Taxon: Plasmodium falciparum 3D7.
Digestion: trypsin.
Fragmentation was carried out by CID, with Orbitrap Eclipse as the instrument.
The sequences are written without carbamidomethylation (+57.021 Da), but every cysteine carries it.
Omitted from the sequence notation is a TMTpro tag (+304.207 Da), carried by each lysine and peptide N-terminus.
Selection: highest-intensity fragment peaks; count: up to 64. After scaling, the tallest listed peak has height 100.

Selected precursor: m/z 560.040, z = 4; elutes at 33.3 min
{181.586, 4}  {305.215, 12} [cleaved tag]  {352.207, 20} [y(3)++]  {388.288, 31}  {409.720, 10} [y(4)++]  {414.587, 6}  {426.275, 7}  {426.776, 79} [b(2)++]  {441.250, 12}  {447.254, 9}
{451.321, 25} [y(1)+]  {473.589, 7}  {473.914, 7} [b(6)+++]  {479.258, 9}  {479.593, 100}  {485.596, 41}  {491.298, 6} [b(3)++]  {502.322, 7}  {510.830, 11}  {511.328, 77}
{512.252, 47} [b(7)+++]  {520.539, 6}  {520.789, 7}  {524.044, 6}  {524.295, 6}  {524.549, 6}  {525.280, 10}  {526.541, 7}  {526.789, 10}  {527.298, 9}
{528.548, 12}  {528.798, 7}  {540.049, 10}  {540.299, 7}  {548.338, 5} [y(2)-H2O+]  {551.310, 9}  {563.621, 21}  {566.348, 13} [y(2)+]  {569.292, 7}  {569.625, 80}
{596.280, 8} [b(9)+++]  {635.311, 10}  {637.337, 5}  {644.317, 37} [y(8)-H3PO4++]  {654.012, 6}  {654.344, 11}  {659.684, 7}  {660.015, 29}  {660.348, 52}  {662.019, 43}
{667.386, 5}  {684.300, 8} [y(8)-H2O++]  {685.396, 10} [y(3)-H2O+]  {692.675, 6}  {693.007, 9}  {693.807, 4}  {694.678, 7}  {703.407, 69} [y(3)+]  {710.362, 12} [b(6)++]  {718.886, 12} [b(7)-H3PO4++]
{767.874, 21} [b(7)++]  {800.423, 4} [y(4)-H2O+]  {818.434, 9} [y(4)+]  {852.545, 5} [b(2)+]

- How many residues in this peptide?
  Its length is 10 residues.

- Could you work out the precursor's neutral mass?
  The expression (m/z − 1.00728) × 4 evaluates to 2236.131 Da.

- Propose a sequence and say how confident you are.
  KDERS(+79.97)DDHDK
Estimated confidence: firm, 99%